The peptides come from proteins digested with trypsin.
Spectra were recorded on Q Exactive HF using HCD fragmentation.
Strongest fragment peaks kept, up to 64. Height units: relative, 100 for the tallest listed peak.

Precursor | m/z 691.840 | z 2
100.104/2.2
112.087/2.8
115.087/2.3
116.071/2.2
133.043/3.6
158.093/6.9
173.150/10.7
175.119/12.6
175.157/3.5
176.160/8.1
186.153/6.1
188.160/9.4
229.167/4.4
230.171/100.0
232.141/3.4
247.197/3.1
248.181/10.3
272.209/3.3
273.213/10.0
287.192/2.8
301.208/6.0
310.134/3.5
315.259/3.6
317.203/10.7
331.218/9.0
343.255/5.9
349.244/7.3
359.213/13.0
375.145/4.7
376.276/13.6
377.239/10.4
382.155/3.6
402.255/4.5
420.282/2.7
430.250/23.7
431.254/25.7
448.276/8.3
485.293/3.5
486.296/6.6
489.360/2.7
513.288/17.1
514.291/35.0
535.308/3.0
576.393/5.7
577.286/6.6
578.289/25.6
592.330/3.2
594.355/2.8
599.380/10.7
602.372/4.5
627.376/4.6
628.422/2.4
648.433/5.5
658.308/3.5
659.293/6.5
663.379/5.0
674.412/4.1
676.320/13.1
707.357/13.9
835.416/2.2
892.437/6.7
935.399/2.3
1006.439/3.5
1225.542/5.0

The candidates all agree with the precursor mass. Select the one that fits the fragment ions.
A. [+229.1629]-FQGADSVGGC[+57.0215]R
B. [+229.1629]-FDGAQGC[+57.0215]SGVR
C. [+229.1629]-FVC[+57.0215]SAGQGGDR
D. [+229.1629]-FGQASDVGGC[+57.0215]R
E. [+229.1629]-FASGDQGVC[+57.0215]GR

Answer: E, [+229.1629]-FASGDQGVC[+57.0215]GR. Number of matched b and y ions: 4 for A, 3 for B, 3 for C, 4 for D and 12 for E.

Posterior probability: 0.99
Peak assignments:
y1 +R: 175.12
y2 +G: 232.14
y6: 676.32
y9 +SGD: 935.40
y10 +A: 1006.44
b1 +[+229.1629]-F: 377.24
b2 +A: 448.28
b3 +S: 535.31
b4 +G: 592.33
b5 +D: 707.36
b6 +Q: 835.42
b7 +G: 892.44
y1-NH3: 158.09
y3-NH3: 375.15
y6-NH3: 659.29
a1: 349.24
a2: 420.28
Imm-R-NH3: 112.09
Imm-C(cam): 133.04
whole tag: 230.17